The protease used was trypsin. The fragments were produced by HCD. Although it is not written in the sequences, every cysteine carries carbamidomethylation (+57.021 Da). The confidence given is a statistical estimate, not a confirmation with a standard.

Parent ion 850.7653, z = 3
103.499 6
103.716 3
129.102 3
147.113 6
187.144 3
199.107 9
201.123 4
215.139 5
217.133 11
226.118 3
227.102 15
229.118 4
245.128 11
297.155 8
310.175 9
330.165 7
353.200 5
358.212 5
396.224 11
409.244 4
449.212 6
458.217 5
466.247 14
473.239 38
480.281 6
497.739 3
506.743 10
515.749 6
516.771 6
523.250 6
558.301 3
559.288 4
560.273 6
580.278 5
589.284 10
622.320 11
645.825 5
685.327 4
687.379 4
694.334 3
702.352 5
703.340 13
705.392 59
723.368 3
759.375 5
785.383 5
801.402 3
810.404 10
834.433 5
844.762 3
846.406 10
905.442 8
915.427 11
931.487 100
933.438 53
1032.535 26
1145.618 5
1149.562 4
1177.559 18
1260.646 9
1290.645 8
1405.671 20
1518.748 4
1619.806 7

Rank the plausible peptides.
RISGGSGSGSSPFLDLTPEPGAAVYK
ID confidence: 99%

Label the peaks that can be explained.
[(129.102, "y1-H2O"), (147.113, "y1"), (187.144, "internal LT-CO"), (199.107, "internal TP"), (201.123, "internal IS"), (215.139, "internal LT"), (217.133, "internal PF-CO"), (226.118, "internal PGA"), (227.102, "internal PE"), (229.118, "internal LD"), (245.128, "internal PF"), (297.155, "internal PGAA"), (310.175, "y2"), (330.165, "internal DLT"), (353.200, "y7++"), (358.212, "internal PFL"), (396.224, "internal PGAAV"), (409.244, "y3"), (458.217, "b11-H2O++"), (466.247, "y9++"), (473.239, "internal PFLD"), (480.281, "y4"), (506.743, "b12-H2O++"), (515.749, "b12++"), (516.771, "y10++"), (523.250, "internal PEPGAA"), (558.301, "b6"), (559.288, "internal PGAAVY"), (580.278, "b13-H2O++"), (589.284, "b13++"), (622.320, "y12-NH3++"), (645.825, "b14++"), (685.327, "b8-NH3"), (694.334, "b15-H2O++"), (702.352, "b8"), (703.340, "b15++"), (705.392, "y7"), (759.375, "b9"), (801.402, "b17-H2O++"), (810.404, "b17++"), (834.433, "y8"), (844.762, "precursor-H2O+++"), (846.406, "b10"), (905.442, "a11"), (915.427, "b11-H2O"), (931.487, "y9"), (933.438, "b11"), (1032.535, "y10"), (1145.618, "y11"), (1149.562, "a13"), (1177.559, "b13"), (1260.646, "y12"), (1290.645, "b14"), (1405.671, "b15"), (1518.748, "b16"), (1619.806, "b17")]